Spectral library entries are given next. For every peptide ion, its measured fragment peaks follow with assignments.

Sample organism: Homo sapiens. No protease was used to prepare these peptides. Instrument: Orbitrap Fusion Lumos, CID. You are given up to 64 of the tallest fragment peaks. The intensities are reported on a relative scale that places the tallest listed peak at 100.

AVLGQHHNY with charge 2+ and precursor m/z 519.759
143.118 <2> = a2 | 151.084 <3> | 171.113 <5> = b2 | 178.263 <4> | 211.180 <1> |
216.065 <1> | 221.084 <1> | 239.175 <4> | 261.088 <2> | 262.071 <3> |
275.125 <2> = int HH | 278.113 <1> = y2-H2O | 279.097 <5> = y2-NH3 | 281.051 <19> | 284.197 <3> = b3 |
296.124 <6> = y2 | 299.061 <18> | 299.171 <2> = int LGQ | 313.222 <1> = a4 | 341.216 <1> = b4 |
344.169 <8> | 353.174 <5> | 378.164 <6> = y6^2 | 412.195 <2> | 415.037 <4> |
415.225 <5> | 417.187 <1> | 425.701 <6> | 426.194 <11> = y7-NH3^2 | 429.222 <29> = b8^2 |
430.215 <3> | 433.183 <9> = y3 | 434.706 <100> = y7^2 | 438.227 <26> | 454.706 <2> |
461.711 <3> | 469.277 <2> = b5 | 475.729 <2> = y8-NH3^2 | 484.241 <7> = y8^2 | 496.756 <7> |
497.249 <17> | 502.239 <7> | 503.107 <15> | 552.231 <2> = y4-H2O | 570.242 <11> = y4 |
573.289 <4> | 574.247 <3> | 606.336 <5> = b6 | 680.291 <3> | 681.275 <2> = y5-NH3 |
687.332 <3> | 688.322 <2> | 698.300 <3> = y5 | 705.344 <1> | 715.397 <2> = a7 |
720.285 <1> | 737.312 <2> | 738.296 <4> = y6-NH3 | 743.395 <18> = b7 | 755.322 <40> = y6 |
850.395 <1> | 851.382 <4> = y7-NH3 | 858.422 <2> | 868.406 <31> = y7
How sure: 0.99

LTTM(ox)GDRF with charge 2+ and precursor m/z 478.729
151.080 <5> | 151.088 <5> | 173.128 <3> | 178.256 <10> | 178.266 <6> |
186.124 <4> | 187.144 <3> = a2 | 201.124 <3> | 215.139 <6> = b2 | 244.165 <3> |
298.176 <3> = b3-H2O | 301.130 <4> | 312.232 <3> | 322.187 <4> = y2 | 323.176 <3> |
352.714 <4> | 353.652 <4> | 362.658 <41> = y6-H2O^2 | 367.133 <5> | 371.121 <3> |
371.663 <38> = y6^2 | 379.213 <4> | 387.205 <2> | 396.190 <4> = b7^2 | 404.708 <27> |
407.550 <3> | 418.174 <3> | 422.186 <3> = y7^2 | 427.179 <3> | 429.743 <7> |
430.174 <3> | 437.726 <4> | 440.892 <3> | 441.714 <3> | 446.730 <3> = precursor-CH4SO^2 |
447.712 <5> | 452.210 <4> | 455.713 <4> | 460.232 <5> | 460.718 <100> |
460.813 <2> | 461.173 <2> | 473.238 <4> | 473.573 <3> | 494.236 <15> = y4 |
508.288 <14> | 537.780 <3> | 562.296 <5> | 591.769 <6> | 604.301 <11> |
610.294 <13> | 610.820 <3> | 611.297 <24> | 618.343 <24> | 626.360 <5> |
628.303 <6> | 641.272 <11> = y5 | 665.825 <10> | 712.367 <3> | 739.375 <3> |
742.319 <29> = y6 | 785.416 <5> | 843.366 <3> = y7 | 853.353 <11>
How sure: 0.99